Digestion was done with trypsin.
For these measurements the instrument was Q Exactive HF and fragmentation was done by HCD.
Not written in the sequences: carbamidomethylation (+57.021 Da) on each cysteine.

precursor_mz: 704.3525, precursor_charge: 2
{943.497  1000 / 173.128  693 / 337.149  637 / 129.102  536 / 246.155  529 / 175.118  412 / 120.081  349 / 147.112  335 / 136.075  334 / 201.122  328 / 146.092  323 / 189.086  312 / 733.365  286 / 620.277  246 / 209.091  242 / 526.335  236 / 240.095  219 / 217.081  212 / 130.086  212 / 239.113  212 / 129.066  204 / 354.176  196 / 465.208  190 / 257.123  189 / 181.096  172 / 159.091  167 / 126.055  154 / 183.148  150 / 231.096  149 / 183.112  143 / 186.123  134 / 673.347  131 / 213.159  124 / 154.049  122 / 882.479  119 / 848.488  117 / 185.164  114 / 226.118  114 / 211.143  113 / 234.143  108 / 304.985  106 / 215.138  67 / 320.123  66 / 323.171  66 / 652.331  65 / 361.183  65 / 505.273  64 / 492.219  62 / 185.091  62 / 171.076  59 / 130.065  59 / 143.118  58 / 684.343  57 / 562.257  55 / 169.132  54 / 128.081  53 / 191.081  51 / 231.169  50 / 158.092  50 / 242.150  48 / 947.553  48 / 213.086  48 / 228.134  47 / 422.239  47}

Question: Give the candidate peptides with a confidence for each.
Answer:
1. (-17.03)-QPQQPLLQMDAR [99%]

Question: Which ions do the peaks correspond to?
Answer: 943.50 = y8, 337.15 = b3, 246.16 = y2, 175.12 = y1, 733.37 = y6, 620.28 = y5, 209.09 = b2, 354.18 = int. PQQ, 465.21 = b4, 181.10 = a2, 320.12 = b3-NH3, 361.18 = y3, 492.22 = y4, 562.26 = b5, 191.08 = b2-H2O, 158.09 = y1-NH3

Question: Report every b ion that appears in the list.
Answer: b2, b3, b4 and b5.

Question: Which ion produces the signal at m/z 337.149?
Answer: Ion: b3. m/z: 337.149. Corresponds to the first 3 residues (QPQ), charge 1+.

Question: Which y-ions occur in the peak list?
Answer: y1, y2, y3, y4, y5, y6 and y8.